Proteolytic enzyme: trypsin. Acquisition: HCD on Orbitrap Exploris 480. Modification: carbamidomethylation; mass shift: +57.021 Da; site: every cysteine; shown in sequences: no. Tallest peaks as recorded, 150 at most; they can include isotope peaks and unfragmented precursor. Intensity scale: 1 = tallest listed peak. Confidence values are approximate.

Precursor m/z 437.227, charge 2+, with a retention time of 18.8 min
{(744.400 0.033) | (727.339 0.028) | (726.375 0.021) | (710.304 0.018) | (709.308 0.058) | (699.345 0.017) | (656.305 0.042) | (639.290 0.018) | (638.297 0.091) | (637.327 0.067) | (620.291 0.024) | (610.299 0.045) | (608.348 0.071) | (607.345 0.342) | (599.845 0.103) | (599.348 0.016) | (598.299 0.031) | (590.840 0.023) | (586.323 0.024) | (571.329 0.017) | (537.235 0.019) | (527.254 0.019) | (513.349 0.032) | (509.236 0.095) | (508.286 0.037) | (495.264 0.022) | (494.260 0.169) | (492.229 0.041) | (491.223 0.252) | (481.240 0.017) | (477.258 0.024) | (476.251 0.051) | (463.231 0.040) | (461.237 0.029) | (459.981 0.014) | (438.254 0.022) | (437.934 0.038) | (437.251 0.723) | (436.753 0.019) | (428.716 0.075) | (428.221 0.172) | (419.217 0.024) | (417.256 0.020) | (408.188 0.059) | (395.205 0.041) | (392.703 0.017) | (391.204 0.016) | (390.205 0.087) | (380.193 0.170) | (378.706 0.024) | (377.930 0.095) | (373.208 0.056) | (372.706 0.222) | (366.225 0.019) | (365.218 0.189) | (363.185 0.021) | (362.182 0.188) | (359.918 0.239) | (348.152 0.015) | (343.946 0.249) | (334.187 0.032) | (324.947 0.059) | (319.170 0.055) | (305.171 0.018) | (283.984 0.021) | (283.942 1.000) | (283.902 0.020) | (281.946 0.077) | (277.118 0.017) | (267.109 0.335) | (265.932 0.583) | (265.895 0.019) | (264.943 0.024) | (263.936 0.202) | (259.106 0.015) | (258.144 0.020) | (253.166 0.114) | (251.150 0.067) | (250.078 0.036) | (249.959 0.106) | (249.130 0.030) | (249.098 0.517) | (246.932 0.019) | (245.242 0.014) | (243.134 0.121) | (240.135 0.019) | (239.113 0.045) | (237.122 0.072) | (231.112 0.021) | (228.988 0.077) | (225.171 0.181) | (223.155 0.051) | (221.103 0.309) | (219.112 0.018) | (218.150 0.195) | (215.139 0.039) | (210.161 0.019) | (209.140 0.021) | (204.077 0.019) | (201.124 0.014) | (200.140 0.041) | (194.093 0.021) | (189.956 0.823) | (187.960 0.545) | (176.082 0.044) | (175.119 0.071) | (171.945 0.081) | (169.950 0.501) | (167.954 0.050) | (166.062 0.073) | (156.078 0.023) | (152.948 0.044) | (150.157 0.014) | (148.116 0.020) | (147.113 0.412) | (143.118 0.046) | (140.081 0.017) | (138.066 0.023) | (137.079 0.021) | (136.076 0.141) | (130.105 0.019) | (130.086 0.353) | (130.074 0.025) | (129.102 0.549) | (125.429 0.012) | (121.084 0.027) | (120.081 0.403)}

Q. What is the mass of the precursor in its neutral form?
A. 872.439 Da, found by subtracting 1.00728 from the m/z and multiplying the difference by 2.

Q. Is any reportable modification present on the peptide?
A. Modifications to report: none.

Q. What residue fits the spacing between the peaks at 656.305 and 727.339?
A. For a gap of 71.034, the match is alanine (A), with residue mass 71.037.

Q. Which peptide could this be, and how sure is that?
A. EHLEFAK
Confidence: very strong

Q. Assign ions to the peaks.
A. imm F 120.081; imm F iso1 121.084; y1-H2O 129.102; y1-NH3 130.086; y1-H2O iso1 130.105; y1 147.113; y1 iso1 148.116; y2-H2O 200.140; y2-NH3 201.124; y2 218.150; a2 239.113; b2-H2O 249.098; b2 267.109; internal EFA 348.152; b3-H2O 362.182; b3-H2O iso1 363.185; y3 365.218; y3 iso1 366.225; y6++ 372.706; y6++ iso1 373.208; b3 380.193; internal LEF 390.205; internal LEF iso1 391.204; prec-H2O++ 428.221; prec-NH3++ 428.716; internal LEFA 461.237; y4-H2O 476.251; y4-H2O iso1 477.258; a4 481.240; b4-H2O 491.223; b4-H2O iso1 492.229; y4 494.260; y4 iso1 495.264; b4 509.236; y5 607.345; y5 iso1 608.348; b5-H2O 638.297; b5 656.305; a6 699.345; b6 727.339; y6 744.400

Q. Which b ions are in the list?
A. b2, b3, b4, b5 and b6.